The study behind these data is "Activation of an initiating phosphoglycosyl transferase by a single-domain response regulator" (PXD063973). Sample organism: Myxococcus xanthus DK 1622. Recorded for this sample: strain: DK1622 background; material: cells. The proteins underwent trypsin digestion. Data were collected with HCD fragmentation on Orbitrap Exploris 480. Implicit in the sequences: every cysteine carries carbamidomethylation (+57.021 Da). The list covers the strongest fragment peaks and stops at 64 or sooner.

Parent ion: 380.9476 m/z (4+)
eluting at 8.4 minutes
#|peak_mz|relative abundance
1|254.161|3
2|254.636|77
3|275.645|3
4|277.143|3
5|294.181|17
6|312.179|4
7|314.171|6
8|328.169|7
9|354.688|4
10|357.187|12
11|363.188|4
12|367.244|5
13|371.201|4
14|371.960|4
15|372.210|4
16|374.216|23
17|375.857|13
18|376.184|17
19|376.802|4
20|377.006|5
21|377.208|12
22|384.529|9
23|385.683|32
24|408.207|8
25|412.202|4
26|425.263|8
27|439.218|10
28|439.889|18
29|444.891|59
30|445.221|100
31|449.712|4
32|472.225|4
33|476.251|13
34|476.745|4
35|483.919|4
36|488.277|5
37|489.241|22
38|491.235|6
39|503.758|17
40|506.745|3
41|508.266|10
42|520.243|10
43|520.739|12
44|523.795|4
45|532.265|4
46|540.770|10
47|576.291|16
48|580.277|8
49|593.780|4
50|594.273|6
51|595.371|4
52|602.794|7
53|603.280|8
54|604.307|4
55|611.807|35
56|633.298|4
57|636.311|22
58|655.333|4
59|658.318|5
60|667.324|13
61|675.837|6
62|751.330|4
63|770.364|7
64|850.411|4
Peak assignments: 294.181 y2+; 354.688 y5++; 412.202 y6++; 476.251 y7++; 540.770 y8++; 576.291 y9++; 384.529 y9+++; 611.807 y10++; 408.207 y10+++; 675.837 y11++; 483.919 y12+++; 363.188 y12++++; 667.324 y11-NH3++; 476.745 b9-NH3++
Suggested sequence: AVQAAEKDREEFK (high, 99%)
Modified residues: none; Bond coverage: 9 of 12; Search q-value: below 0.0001; Source protein: Protein GrpE (grpE, Q1D4B8); Organism: Myxococcus xanthus
Likely co-fragmented peptide: HRVDFDQAR (3+, m/z 381.86): 374.216 y3+; 489.241 y4+; 508.266 b4+; 636.311 y5+; 655.333 b5+; 770.364 b6+; 850.411 y7+